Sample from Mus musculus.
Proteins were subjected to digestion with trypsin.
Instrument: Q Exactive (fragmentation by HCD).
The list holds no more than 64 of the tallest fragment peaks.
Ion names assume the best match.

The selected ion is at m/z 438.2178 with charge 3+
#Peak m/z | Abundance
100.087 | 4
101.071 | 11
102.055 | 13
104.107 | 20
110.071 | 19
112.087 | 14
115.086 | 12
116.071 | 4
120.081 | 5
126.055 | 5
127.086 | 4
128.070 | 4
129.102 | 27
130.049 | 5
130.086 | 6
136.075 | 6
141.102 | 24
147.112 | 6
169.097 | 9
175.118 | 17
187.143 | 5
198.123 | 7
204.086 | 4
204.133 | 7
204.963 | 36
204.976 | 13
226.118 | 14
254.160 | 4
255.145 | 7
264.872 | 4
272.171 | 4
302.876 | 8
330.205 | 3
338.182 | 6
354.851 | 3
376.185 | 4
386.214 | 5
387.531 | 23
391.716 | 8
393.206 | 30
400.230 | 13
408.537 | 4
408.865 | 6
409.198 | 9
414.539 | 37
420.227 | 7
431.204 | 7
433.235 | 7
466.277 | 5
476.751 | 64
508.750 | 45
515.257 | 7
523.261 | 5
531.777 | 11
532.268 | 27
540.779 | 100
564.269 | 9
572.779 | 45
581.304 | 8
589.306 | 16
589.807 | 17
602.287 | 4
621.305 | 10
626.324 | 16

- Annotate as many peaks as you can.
  175.118	y1
272.171	y2
400.230	y4
626.324	y6
391.716	y7(2+)
508.750	y9(2+)
572.779	y10(2+)
621.305	y11(2+)
414.539	y11(3+)
169.097	b2
254.160	y2-18
255.145	y2-17
476.751	y9-64(2+)
540.779	y10-64(2+)
564.269	y10-17(2+)
589.306	y11-64(2+)
141.102	a2
226.118	internal AGP
101.071	imm. Q
102.055	imm. E
112.087	imm. R-17
589.807	y11-64(2+)+i

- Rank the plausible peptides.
  APQSM(ox)RPEAGPR
Confidence: confident, 99%